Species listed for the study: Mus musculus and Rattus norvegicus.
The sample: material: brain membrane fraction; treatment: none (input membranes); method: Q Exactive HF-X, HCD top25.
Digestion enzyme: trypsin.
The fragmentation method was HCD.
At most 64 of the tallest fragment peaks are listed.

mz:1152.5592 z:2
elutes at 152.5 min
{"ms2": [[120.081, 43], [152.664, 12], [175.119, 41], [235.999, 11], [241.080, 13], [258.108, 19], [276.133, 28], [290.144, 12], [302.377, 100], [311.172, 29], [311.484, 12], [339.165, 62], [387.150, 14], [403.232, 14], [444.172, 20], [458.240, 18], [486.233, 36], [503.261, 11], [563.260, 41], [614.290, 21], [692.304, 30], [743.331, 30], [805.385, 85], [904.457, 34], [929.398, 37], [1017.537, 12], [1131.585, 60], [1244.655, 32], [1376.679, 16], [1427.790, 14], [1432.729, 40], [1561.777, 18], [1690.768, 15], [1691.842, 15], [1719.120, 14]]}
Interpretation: (pyro)-QNLFQEEGMINLVLEC(cam)IDR - 99%
Modified residues: cyclisation to pyroglutamate on the N-terminus and carbamidomethylation on C16 | Error: +4.9 ppm | Share of listed intensity explained: 78% | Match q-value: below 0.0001 | Precursor neutral mass: 2303.104 Da | Residues the ladder does not order: Q1-L3
Fragment matches: 120.081 is F immonium; 175.119 is y1+; 258.108 is internal QE; 276.133 is internal FQ; 290.144 is y2+; 311.172 is a3+; 339.165 is b3+; 387.150 is internal QEE; 403.232 is y3+; 444.172 is internal QEEG; 458.240 is a4+; 486.233 is b4+; 503.261 is internal NLFQ; 563.260 is y4+; 614.290 is b5+; 692.304 is y5+; 743.331 is b6+; 805.385 is y6+; 904.457 is y7+; 929.398 is b8+; 1017.537 is y8+; 1131.585 is y9+; 1244.655 is y10+; 1432.729 is y12+; 1561.777 is y13+